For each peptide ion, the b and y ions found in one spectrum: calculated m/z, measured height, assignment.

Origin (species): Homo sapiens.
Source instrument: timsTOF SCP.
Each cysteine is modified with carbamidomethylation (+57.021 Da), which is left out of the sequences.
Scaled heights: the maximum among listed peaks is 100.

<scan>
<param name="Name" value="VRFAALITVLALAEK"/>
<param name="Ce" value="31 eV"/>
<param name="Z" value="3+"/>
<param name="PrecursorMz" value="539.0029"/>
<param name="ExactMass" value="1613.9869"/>
<m_z>531.314 644.398 658.404 771.488 844.514 971.604</m_z>
<I>71 74 100 83 74 90</I>
<annotation>"y5" "y6" "b6" "b7" "y8" "b9"</annotation>
</scan>

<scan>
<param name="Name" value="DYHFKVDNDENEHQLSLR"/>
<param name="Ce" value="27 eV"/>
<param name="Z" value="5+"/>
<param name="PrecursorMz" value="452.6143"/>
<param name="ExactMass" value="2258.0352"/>
<m_z>288.203 346.164 375.235 377.222 416.156 441.743 453.211 488.319 498.765 510.233 563.225 563.286 567.746 616.378 689.289 691.320 753.437 753.810 790.388 822.340 882.479 905.415</m_z>
<I>73 100 68 58 50 52 44 88 64 53 57 58 49 82 78 24 38 49 69 40 36 21</I>
<annotation>"y2" "b5++" "y3" "y6++" "b3" "y7++" "b7++" "y4" "y8++" "b8++" "b4" "y9++" "b9++" "y5" "b11++" "b5" "y6" "b12++" "b6" "b13++" "y7" "b7"</annotation>
</scan>

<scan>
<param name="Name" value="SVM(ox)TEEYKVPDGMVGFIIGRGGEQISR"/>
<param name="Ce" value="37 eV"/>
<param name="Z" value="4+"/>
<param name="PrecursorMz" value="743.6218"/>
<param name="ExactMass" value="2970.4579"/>
<m_z>334.143 480.254 503.294 536.797 593.339 666.873 693.276 695.383 744.918 746.379 810.438 820.371 838.949 856.339 896.462 944.989 994.523 1058.570 1083.503 1185.670</m_z>
<I>38 55 40 55 49 36 26 100 47 24 17 36 31 21 36 68 50 28 23 23</I>
<annotation>"b3" "y9++" "y4" "y10++" "y11++" "y12++" "b6" "y13++" "y14++" "y7" "y15++" "b15++" "y16++" "b7" "y17++" "y18++" "y19++" "y20++" "b9" "y11"</annotation>
</scan>

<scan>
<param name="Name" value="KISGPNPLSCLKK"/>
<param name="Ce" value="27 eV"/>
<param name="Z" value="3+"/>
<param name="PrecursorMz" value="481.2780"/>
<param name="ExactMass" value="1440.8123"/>
<m_z>299.171 329.218 347.698 386.240 388.292 404.240 423.249 483.293 528.797 548.323 557.308 597.336 635.354 648.361 694.388 748.439 845.491 959.534</m_z>
<I>6 62 71 76 60 70 94 66 81 100 95 83 75 77 50 34 44 48</I>
<annotation>"b6++" "b3" "b7++" "b4" "y3" "b8++" "y7++" "b5" "y9++" "y4" "y10++" "b6" "y5" "b12++" "b7" "y6" "y7" "y8"</annotation>
</scan>

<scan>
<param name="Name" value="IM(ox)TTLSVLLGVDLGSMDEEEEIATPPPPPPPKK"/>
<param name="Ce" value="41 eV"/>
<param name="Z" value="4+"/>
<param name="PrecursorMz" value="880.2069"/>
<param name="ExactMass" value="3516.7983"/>
<m_z>380.739 576.306 663.338 760.472 762.407 813.940 857.524 875.491 954.577 1045.012 1055.625 1073.522</m_z>
<I>100 86 32 97 63 7 54 56 60 38 62 17</I>
<annotation>"y7++" "b5" "b6" "y7" "b7" "y15++" "y8" "b8" "y9" "y19++" "y10" "y20++"</annotation>
</scan>

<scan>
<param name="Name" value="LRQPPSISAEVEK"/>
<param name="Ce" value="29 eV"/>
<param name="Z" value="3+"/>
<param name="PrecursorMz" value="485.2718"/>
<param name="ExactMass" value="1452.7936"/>
<m_z>248.156 270.192 276.155 331.671 340.198 375.224 396.740 398.251 440.256 495.304 504.266 575.304 662.336 679.389 775.420 792.473 862.452 879.505 959.504</m_z>
<I>45 31 31 4 41 42 32 100 20 50 61 26 56 51 9 20 27 18 23</I>
<annotation>"b4++" "b2" "y2" "y6++" "b6++" "y3" "b7++" "b3" "b8++" "b4" "y4" "y5" "y6" "b6" "y7" "b7" "y8" "b8" "y9"</annotation>
</scan>

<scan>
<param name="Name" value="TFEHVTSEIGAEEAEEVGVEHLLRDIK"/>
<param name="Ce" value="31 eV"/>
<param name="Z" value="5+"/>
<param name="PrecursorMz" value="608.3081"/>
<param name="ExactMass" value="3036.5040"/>
<m_z>260.197 447.780 466.211 512.301 515.225 551.264 561.835 590.346 614.293 639.880 644.409 704.401 757.493 768.923 802.373 804.441 894.552 931.416 997.513 1044.500 1179.684 1262.151</m_z>
<I>33 77 44 78 40 53 88 100 48 83 64 95 6 82 18 67 40 42 77 40 19 6</I>
<annotation>"y2" "y7++" "b8++" "y8++" "b4" "b10++" "y9++" "y10++" "b5" "y11++" "y5" "y12++" "y6" "y13++" "b7" "y14++" "y7" "b8" "y18++" "b9" "y10" "y23++"</annotation>
</scan>

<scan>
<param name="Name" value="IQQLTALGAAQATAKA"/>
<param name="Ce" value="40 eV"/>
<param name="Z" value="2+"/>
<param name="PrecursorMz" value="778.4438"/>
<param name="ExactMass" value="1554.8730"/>
<m_z>370.208 390.235 483.293 584.340 589.330 655.377 660.367 731.405 768.461 788.426 896.520 901.510 967.557 972.547 1073.595 1186.679 1314.738</m_z>
<I>88 55 81 46 64 52 26 77 96 100 61 58 33 51 39 68 27</I>
<annotation>"b3" "y4" "b4" "b5" "y6" "b6" "y7" "y8" "b7" "y9" "b9" "y10" "b10" "y11" "y12" "y13" "y14"</annotation>
</scan>

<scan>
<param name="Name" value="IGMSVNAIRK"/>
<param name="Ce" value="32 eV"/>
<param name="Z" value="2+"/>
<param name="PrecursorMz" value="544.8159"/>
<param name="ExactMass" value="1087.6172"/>
<m_z>302.153 416.298 487.335 601.378 602.297 700.446 787.478 918.519 942.519 975.540</m_z>
<I>39 55 42 99 29 100 78 70 46 41</I>
<annotation>"b3" "y3" "y4" "y5" "b6" "y6" "y7" "y8" "b9" "y9"</annotation>
</scan>

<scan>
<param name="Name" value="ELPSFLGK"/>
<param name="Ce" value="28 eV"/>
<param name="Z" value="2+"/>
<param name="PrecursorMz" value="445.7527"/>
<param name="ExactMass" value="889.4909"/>
<m_z>243.134 317.218 464.287 551.319 648.372 761.456</m_z>
<I>34 67 36 53 100 24</I>
<annotation>"b2" "y3" "y4" "y5" "y6" "y7"</annotation>
</scan>